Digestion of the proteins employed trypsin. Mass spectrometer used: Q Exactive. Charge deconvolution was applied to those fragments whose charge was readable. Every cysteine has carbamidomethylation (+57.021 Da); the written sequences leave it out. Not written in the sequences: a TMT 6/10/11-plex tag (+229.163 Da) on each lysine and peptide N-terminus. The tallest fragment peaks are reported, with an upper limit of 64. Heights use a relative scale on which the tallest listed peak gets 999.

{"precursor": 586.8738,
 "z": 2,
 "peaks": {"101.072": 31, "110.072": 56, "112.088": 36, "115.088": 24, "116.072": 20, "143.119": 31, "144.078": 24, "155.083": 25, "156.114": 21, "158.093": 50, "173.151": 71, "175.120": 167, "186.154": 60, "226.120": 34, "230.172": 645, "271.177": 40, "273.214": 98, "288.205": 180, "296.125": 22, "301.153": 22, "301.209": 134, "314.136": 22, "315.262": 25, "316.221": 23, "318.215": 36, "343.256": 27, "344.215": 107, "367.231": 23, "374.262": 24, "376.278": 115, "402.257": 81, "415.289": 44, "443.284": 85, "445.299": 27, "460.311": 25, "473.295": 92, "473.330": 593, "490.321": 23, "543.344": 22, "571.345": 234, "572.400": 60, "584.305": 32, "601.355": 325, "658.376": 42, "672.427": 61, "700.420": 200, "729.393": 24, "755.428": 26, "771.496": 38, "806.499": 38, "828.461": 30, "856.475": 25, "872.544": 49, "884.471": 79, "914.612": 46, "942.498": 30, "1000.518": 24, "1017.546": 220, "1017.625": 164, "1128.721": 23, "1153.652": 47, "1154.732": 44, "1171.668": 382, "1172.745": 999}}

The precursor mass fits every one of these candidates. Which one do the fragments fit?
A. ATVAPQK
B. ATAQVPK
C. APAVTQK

B; ATAQVPK. The b and y ions that match come to 6 for A, 10 for B and 3 for C.

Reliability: 99%
Marked peaks:
- imm. Q, 101.072
- intact tag, 230.172
- a1, 273.214
- int(TAQ), 301.153
- b1, 301.209
- a2, 374.262
- y1, 376.278
- b2, 402.257
- a3, 445.299
- b3, 473.295
- y2, 473.330
- y3, 572.400
- b4, 601.355
- a5, 672.427
- b5, 700.420
- y5, 771.496
- y6, 872.544
- parent, 1172.745